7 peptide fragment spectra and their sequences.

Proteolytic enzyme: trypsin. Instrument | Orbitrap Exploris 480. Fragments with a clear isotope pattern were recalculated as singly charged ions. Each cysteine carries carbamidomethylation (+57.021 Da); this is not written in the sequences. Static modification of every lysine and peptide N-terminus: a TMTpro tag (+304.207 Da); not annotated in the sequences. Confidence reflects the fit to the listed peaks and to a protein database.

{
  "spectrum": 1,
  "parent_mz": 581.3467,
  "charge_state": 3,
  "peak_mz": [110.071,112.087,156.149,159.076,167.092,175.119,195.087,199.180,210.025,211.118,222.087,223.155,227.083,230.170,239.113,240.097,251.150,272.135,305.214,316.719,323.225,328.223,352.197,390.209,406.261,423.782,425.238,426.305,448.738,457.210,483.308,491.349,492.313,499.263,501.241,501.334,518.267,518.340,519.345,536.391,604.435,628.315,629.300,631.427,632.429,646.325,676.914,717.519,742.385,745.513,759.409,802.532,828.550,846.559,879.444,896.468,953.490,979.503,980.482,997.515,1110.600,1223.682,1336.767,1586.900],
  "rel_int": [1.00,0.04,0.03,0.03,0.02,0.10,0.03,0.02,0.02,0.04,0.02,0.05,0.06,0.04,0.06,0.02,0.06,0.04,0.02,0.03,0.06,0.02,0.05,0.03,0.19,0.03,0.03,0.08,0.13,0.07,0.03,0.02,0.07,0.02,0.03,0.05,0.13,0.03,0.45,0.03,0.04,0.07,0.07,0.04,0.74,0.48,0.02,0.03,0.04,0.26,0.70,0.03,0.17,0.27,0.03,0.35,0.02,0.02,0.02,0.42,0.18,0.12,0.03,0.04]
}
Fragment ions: imm. H 110.071, imm. R-NH3 112.087, y1 175.119, internal TH-CO 211.118, internal HL-CO 223.155, internal TH 239.113, internal HL 251.150, y2-NH3 272.135, intact tag 305.214, internal LIT 328.223, internal ITH 352.197, y3 390.209, b1 406.261, y7^2+ 448.738, b6-H2O^2+ 483.308, a2 491.349, b6^2+ 492.313, y8^2+ 499.263, y4-NH3 501.241, b2-H2O 501.334, y4 518.267, b2 519.345, a3 604.435, y5-H2O 628.315, y5-NH3 629.300, b3 632.429, y5 646.325, b9^2+ 676.914, a4 717.519, y6-NH3 742.385, b4 745.513, y6 759.409, b5-H2O 828.550, b5 846.559, y7-NH3 879.444, y7 896.468, y8-H2O 979.503, y8-NH3 980.482, y8 997.515, y9 1110.600, y10 1223.682, y11 1336.767
Candidate: TILITHLQQTNR, probability 99%
Formula: C70[13C]7H133N21[15N]2O22 | Theoretical neutral mass: 1741.0171 Da

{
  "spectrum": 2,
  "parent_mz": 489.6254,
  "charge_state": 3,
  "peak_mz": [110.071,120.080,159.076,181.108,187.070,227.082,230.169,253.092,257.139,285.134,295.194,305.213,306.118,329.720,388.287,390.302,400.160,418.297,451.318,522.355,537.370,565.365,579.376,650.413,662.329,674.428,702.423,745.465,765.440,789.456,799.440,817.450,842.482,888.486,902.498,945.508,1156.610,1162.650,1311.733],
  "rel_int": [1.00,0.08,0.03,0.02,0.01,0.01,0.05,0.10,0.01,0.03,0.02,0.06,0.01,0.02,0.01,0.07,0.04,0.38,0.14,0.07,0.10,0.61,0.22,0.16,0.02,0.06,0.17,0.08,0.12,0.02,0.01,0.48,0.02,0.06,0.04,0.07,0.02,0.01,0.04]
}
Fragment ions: imm. H 110.071, imm. F 120.080, internal DA-CO 159.076, internal DA 187.070, internal HD 253.092, internal FH-CO 257.139, internal FH 285.134, intact tag 305.213, a1 390.302, internal FHD 400.160, b1 418.297, y1 451.318, y2 522.355, a2 537.370, b2 565.365, y3 579.376, y4 650.413, a3 674.428, b3 702.423, y5 765.440, a4 789.456, b4-H2O 799.440, b4 817.450, b5 888.486, y6 902.498, b6 945.508
Candidate: LFHDAGAK, probability 99%
Formula: C55[13C]14H109N13[15N]4O17 | Theoretical neutral mass: 1465.8538 Da

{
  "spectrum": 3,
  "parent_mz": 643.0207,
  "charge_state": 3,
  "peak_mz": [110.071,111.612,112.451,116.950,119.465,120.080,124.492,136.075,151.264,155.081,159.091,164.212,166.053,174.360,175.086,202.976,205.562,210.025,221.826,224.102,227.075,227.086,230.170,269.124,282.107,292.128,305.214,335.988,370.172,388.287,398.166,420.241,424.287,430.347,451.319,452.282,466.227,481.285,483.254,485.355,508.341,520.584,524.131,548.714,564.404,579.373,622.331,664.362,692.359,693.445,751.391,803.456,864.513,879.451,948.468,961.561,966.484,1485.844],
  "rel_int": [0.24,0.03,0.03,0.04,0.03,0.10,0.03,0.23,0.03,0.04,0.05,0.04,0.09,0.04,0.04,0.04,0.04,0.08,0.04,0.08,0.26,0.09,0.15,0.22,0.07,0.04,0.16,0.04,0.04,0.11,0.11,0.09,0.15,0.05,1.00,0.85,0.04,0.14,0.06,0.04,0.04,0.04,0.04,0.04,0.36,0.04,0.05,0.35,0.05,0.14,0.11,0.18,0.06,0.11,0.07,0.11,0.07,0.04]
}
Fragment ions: imm. F 120.080, internal PG 155.081, internal PGN 269.124, intact tag 305.214, internal QSPG 370.172, internal PGNE 398.166, a1 424.287, y1 451.319, b1 452.282, y6^2+ 481.285, y2 564.404, b3 664.362, y3 693.445, b4 751.391, y5 864.513, b5 879.451, b6-H2O 948.468, y6 961.561, b6 966.484
Candidate: FPDSQSPGNELK, probability 99%
Formula: C73[13C]14H137N17[15N]4O27 | Theoretical neutral mass: 1926.0344 Da

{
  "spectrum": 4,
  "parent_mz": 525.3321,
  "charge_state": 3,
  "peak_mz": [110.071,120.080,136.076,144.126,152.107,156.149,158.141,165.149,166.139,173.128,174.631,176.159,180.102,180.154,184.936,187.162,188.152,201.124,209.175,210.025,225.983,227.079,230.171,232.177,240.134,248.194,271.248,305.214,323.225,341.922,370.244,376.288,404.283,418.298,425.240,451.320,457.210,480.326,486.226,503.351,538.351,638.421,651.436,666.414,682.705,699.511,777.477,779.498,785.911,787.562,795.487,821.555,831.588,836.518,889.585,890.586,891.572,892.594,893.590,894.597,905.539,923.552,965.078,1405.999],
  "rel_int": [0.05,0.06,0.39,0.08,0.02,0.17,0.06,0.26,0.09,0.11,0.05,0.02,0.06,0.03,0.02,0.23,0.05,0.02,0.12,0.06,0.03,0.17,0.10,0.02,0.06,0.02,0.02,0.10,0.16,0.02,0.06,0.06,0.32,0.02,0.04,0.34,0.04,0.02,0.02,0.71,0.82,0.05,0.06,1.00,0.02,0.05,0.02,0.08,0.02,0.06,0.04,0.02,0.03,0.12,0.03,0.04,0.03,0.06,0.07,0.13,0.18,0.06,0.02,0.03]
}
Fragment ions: imm. Y 136.076, internal SL-CO 173.128, internal SL 201.124, intact tag 305.214, a1 376.288, b1 404.283, y1 451.320, b2 503.351, y2 538.351, a3 638.421, y3 651.436, b3 666.414, y5-H2O 777.477, b4 779.498, y5 795.487, b5 836.518, b6-H2O 905.539, b6 923.552
Candidate: VVYLGSLSK, probability 99%
Formula: C61[13C]14H126N12[15N]4O19 | Theoretical neutral mass: 1572.9736 Da

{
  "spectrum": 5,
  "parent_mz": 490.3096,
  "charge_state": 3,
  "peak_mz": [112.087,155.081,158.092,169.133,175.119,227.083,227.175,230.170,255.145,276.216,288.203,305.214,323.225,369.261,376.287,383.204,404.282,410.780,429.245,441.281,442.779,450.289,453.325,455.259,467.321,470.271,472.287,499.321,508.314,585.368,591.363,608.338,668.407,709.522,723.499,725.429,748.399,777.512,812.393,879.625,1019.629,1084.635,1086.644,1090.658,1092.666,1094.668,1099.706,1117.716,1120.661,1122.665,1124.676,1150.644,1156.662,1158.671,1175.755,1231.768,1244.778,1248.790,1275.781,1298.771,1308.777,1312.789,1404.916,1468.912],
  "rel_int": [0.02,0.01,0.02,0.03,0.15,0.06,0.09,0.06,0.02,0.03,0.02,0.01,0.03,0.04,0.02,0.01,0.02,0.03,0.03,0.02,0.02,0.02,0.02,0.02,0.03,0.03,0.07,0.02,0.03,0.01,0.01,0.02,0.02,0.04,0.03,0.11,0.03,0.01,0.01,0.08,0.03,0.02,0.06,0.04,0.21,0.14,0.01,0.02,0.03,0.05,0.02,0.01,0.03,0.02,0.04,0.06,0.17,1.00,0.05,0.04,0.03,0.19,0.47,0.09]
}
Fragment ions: imm. R-NH3 112.087, y1-NH3 158.092, y1 175.119, y2 288.203, intact tag 305.214, b1^2+ 369.261, b2^2+ 442.779, y4-NH3 455.259, y4 472.287, b3^2+ 499.321, y5 585.368, b5^2+ 591.363, y6-CH4SO 668.407, a1 709.522, b5-CH4SO 1117.716, p 1468.912
Candidate: KM[Oxidation]IPSLR, probability 90%
Formula: C53[13C]14H119N13[15N]4O16S | Theoretical neutral mass: 1467.9093 Da

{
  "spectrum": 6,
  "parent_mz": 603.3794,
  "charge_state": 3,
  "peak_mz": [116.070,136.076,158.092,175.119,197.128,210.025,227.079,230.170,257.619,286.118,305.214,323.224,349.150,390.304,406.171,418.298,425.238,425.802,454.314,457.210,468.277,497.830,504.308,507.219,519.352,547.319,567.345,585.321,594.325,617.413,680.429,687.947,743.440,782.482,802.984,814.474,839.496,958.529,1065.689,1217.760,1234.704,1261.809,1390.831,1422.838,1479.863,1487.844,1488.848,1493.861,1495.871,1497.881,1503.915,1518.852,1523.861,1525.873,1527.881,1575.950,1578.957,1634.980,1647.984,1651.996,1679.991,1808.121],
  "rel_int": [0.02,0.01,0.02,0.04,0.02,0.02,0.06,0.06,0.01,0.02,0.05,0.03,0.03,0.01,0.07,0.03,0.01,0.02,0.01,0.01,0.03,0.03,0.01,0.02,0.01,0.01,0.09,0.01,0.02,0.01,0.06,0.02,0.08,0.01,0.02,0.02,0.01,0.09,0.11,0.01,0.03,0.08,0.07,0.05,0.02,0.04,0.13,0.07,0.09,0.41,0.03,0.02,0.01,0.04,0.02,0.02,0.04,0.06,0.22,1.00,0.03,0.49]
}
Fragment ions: y1-NH3 158.092, y1 175.119, intact tag 305.214, a1 390.304, b1 418.298, b2^2+ 425.802, b3^2+ 454.314, b4^2+ 497.830, y5 547.319, b8^2+ 687.947, y7 743.440, y8 814.474, y10 958.529, b5 1065.689, b7 1261.809, y11 1390.831, p 1808.121
Candidate: LKGSAPVLTTGR, probability 99%
Formula: C68[13C]14H144N18[15N]4O22 | Theoretical neutral mass: 1807.1177 Da

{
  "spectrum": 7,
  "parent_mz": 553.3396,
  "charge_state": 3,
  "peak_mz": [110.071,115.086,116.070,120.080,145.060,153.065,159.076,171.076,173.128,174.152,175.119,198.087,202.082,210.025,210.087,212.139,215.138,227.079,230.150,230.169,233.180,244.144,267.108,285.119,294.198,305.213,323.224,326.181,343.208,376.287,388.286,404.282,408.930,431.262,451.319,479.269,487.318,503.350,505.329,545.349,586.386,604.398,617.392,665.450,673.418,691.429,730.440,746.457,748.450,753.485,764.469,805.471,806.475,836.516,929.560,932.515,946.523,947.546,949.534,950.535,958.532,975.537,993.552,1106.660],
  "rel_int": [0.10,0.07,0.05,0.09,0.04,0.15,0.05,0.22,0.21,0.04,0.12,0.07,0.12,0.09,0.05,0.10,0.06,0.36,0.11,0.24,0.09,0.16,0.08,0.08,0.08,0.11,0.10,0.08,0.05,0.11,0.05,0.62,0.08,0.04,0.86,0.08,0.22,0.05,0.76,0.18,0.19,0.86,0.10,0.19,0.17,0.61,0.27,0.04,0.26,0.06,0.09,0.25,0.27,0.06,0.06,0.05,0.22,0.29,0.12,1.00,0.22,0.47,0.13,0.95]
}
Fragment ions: internal SG 145.060, internal GT 159.076, internal SGG 202.082, internal IT 215.138, intact tag 305.213, a1 376.287, b1 404.282, y1 451.319, b2-H2O 487.318, b2 505.329, b3-H2O 586.386, b3 604.398, y3 665.450, b4-H2O 673.418, b4 691.429, b5-H2O 730.440, b5 748.450, b6 805.471, b8-H2O 975.537, b8 993.552
Candidate: VTVSGGTSITK, probability 99%
Formula: C60[13C]14H130N14[15N]4O23 | Theoretical neutral mass: 1656.9907 Da